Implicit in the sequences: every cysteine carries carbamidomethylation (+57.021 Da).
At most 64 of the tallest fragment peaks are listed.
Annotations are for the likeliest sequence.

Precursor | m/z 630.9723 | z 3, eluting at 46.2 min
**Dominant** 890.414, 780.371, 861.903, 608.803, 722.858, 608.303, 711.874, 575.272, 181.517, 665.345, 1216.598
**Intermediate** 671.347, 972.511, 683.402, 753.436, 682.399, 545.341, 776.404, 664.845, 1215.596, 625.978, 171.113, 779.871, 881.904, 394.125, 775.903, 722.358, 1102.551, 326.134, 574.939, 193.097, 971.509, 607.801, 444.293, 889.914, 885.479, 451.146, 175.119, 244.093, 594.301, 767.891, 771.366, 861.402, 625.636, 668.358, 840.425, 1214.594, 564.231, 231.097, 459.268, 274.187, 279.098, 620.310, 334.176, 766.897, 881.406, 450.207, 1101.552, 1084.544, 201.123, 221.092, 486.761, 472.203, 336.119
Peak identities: y7 753.436 | y6 682.399 | y5 545.341 | b2 171.113 | y9 971.509 | y11^2 607.801 | y4 444.293 | y1 175.119 | y11 1214.594 | b5 564.231 | y2 274.187 | b3 334.176
Suggested sequence: LGYDDINESMAHTGIVR (strong)
Modified residues: none
Mass error: +0.5 ppm
Matched intensity: 14%
Bond coverage: 11 of 16
Source protein: 1,3-beta-glucan synthase (CHLRE_13g574900v5, A0A2K3CZX6)
Protein positions: 534-550
Order not fixed by the main ion series: L1-G2, N7-E8, S9-M10, G14-I15

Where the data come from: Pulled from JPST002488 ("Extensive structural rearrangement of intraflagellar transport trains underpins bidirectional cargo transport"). The biological source of the sample is Chlamydomonas reinhardtii. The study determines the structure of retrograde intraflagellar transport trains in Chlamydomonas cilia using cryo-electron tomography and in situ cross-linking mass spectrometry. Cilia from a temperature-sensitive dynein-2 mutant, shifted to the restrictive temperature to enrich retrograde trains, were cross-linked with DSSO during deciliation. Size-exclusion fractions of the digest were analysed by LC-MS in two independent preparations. Sample details: strain: CC-4422 (dhc1b-3, mt+); genotype: dhc1b-3 temperature-sensitive dynein-2 heavy chain mutant; material: cilia; treatment: 34 °C for 10 hours, in situ DSSO cross-linking; medium: Tris-acetate-phosphate (TAP); extract: DSSO cross-linked peptides, size exclusion chromatography fraction; fraction: SEC C4. Proteolysis: trypsin. Source instrument: Orbitrap Eclipse.